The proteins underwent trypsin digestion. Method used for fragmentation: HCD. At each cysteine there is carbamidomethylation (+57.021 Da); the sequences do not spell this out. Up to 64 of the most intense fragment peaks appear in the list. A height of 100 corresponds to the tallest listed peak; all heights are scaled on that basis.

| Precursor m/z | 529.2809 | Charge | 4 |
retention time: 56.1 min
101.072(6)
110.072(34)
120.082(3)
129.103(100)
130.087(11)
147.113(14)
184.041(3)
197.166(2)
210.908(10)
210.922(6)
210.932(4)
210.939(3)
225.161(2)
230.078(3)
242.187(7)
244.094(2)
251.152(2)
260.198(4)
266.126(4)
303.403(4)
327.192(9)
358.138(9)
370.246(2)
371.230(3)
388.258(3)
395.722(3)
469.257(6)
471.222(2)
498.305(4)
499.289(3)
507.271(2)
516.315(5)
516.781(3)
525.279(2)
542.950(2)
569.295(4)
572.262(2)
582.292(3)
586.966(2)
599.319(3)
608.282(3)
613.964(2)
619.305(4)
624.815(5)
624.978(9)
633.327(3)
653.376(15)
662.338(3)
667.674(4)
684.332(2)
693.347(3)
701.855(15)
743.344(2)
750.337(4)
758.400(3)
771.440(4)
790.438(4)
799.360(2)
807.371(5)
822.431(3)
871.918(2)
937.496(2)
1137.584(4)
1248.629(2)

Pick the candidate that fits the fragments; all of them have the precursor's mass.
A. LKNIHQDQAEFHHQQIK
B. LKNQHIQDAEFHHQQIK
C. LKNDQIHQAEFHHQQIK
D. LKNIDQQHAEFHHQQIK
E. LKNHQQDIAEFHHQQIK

The answer is C. Matching the b and y ions to the spectrum gives 17 for A, 16 for B, 21 for C, 17 for D and 16 for E.

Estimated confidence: 99%
Interpreted peaks: 101.072 [Q immonium] | 110.072 [H immonium] | 120.082 [F immonium] | 129.103 [y1-H2O] | 130.087 [y1-NH3] | 147.113 [y1] | 225.161 [b2-NH3] | 230.078 [ND internal] | 242.187 [b2] | 244.094 [DQ internal] | 251.152 [IH internal] | 260.198 [y2] | 266.126 [HQ internal] | 327.192 [y5^2] | 358.138 [NDQ internal] | 370.246 [y3-H2O] | 371.230 [y3-NH3] | 388.258 [y3] | 395.722 [y6^2] | 469.257 [y7^2] | 471.222 [NDQI internal] | 498.305 [y4-H2O] | 499.289 [y4-NH3] | 507.271 [QIHQ internal] | 516.315 [y4] | 569.295 [y9^2] | 582.292 [b5-NH3] | 586.966 [y14^3] | 599.319 [b5] | 624.815 [y10-NH3^2] | 624.978 [y15^3] | 633.327 [y10^2] | 653.376 [y5] | 667.674 [y16^3] | 693.347 [y11-NH3^2] | 701.855 [y11^2] | 758.400 [y12^2] | 790.438 [y6] | 822.431 [y13^2] | 937.496 [y7] | 1137.584 [y9] | 1248.629 [y10-NH3]